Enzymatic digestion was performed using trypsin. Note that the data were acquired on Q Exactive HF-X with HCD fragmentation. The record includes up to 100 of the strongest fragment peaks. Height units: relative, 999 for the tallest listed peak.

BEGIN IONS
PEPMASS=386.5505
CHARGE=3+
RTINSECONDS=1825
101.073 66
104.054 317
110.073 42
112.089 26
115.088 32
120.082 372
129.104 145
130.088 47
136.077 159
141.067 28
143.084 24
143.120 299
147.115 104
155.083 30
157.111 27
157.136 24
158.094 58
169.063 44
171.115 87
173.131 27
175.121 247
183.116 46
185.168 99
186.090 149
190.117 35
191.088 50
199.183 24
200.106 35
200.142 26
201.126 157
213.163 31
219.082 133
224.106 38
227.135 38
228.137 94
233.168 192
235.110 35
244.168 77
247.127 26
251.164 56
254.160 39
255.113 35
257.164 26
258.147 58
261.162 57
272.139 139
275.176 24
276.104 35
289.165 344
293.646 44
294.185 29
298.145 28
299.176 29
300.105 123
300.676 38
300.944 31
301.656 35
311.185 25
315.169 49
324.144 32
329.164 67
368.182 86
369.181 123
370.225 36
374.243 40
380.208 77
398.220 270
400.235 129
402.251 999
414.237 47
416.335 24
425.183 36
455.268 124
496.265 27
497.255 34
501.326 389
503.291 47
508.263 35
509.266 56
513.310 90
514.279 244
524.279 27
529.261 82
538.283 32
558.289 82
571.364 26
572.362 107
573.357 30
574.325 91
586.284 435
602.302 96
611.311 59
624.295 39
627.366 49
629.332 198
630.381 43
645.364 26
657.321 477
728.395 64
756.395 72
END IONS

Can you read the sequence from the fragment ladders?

Charge 3+ and m/z 386.5505 put the neutral mass of the precursor at 1156.630 Da.

The y-ion series, read from the C-terminus, with a start of 19.018 (water plus a proton):
y1 175.121: +156.103 = R
y2 289.165: +114.044 = N
y3 402.251: +113.086 = L/I
y4 501.326: +99.075 = V
y5 572.362: +71.036 = A
From the last y ion up to MH+: 585.27 = an unassigned stretch

b series, N-terminal end first, starting from the mass of a proton (1.007):
b(n) 311.185: +310.178 = an unassigned stretch
b(n) 398.220: +87.035 = S
b(n) 529.261: +131.041 = M
b(n) 586.284: +57.023 = G
b(n) 657.321: +71.037 = A
b(n) 756.395: +99.074 = V
What is left from the last b ion to MH+ less water: 383.23 = an unassigned stretch

Combined: [310.178 Da]SMGAVLNR. These steps give only the mass of each gap. Leu and Ile weigh the same, so both are written L.

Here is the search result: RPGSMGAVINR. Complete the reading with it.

310.178: RPG, 310.175 by calculation
Total: 1156.614 Da calculated, 1156.630 Da from the precursor.

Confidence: 0.99
Annotated peaks: Imm-M (104.054) | Imm-R-NH3 (112.089) | y1-H2O (157.111) | y1-NH3 (158.094) | y1 (175.121) | int. GAV (228.137) | y4++ (251.164) | y2-NH3 (272.139) | int. GSM (276.104) | y2 (289.165) | b6++ (293.646) | b3 (311.185) | b7++ (329.164) | a4 (370.225) | b4-H2O (380.208) | b4 (398.220) | y3 (402.251) | y4 (501.326) | b5 (529.261) | a6 (558.289) | y5 (572.362) | b6 (586.284) | b7 (657.321) | a8 (728.395) | b8 (756.395)
Looks chimeric with: KVADVAAEVQK (3+, m/z 386.56): y1 (147.115) | y2 (275.176) | y3 (374.243) | b4 (414.237) | y4 (503.291) | b5 (513.310) | y5 (574.325) | y6 (645.364)